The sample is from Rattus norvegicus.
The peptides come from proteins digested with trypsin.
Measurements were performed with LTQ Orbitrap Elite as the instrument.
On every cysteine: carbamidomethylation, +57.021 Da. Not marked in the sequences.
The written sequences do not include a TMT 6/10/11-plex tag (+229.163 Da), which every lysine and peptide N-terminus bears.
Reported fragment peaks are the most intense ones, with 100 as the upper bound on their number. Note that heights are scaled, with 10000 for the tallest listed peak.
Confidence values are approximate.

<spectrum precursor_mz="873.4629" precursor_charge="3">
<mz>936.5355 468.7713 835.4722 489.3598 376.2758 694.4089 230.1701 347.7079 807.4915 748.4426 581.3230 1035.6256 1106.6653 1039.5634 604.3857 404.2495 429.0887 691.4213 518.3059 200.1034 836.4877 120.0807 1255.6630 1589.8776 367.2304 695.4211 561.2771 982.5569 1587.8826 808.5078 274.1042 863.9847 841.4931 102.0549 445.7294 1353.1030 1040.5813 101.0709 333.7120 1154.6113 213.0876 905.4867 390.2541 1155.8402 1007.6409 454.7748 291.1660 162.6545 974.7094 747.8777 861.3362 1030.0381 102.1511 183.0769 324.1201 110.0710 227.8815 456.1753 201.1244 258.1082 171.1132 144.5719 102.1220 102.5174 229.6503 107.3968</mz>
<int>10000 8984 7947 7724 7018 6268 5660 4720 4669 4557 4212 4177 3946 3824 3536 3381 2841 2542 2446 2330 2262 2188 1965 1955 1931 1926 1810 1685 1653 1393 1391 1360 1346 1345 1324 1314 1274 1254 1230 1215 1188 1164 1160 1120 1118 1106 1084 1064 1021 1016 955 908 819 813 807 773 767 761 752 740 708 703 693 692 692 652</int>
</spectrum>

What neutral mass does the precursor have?
The expression (m/z − 1.00728) × 3 evaluates to 2617.367 Da.

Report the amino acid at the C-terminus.
Lysine, i.e. K.

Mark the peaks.
imm Q (101.0709), imm E (102.0549), imm H (110.0710), imm F (120.0807), int. VA (171.1132), int. AQ (200.1034), tag ion (230.1701), int. QE (258.1082), int. TDG (274.1042), b3++ (291.1660), b4++ (347.7079), b1 (367.2304), y1 (376.2758), b5++ (404.2495), b6++ (468.7713), y2 (489.3598), b7++ (518.3059), b3 (581.3230), y3 (604.3857), y4 (691.4213), b4 (694.4089), y5 (748.4426), b5 (807.4915), y6 (835.4722), b6 (936.5355), y8 (1039.5634)

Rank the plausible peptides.
HVDLLEVAQETDGFSGSDLK
Confidence in the match: firm
Competing matches: -

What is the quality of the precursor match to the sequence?
Since the calculated m/z is 873.4620, the error works out to +1.1 ppm.